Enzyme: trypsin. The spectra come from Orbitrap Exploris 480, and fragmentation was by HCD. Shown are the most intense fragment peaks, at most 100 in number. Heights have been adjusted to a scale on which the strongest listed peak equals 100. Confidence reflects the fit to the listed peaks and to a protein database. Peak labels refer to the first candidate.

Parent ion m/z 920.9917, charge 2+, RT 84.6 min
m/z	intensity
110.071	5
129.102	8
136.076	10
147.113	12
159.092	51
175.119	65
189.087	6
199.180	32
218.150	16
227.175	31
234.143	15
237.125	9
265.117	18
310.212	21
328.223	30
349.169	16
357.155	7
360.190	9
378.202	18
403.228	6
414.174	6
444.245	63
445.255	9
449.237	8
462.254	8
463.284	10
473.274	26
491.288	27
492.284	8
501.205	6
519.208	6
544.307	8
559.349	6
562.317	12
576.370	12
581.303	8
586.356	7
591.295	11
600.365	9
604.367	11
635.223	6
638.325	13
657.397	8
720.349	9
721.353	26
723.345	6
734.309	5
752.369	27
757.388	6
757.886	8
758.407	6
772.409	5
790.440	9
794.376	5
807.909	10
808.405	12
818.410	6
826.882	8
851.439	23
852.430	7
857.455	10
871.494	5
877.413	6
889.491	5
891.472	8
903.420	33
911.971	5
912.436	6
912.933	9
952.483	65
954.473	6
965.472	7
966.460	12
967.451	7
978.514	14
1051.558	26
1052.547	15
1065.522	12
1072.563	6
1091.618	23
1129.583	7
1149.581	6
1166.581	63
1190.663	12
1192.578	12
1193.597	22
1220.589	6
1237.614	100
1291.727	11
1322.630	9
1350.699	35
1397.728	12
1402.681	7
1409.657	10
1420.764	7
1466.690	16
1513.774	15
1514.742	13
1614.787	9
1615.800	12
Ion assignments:
110.071	Imm-H
129.102	y(1)-H2O
136.076	Imm-Y
147.113	y(1)
199.180	a(2)
218.150	y(2)
227.175	b(2)
237.125	int. TY-CO
265.117	int. TY
310.212	b(3)-H2O
328.223	b(3)
360.190	int. LTY-H2O
378.202	int. LTY
444.245	y(4)
449.237	int. TYLA
473.274	b(4)-H2O
491.288	b(4)
581.303	y(5)
586.356	b(5)-H2O
604.367	b(5)
638.325	y(6)
657.397	b(6)-H2O
752.369	y(7)
757.388	y(14)++
757.886	y(14)++ isotope
790.440	b(7)
807.909	y(15)++
808.405	y(15)++ isotope
851.439	y(8)
871.494	b(8)-H2O
952.483	y(9)
1051.558	y(10)
1166.581	y(11)
1220.589	y(12)-NH3
1237.614	y(12)
1350.699	y(13)
1397.728	b(13)
1513.774	y(14)
Peptide: LLTYLADVTVNGHPEAK 99%
Modified residues: none
Calculated monoisotopic mass: 1839.9731 Da
Explained intensity: 54%
Bonds covered: 14 of 16
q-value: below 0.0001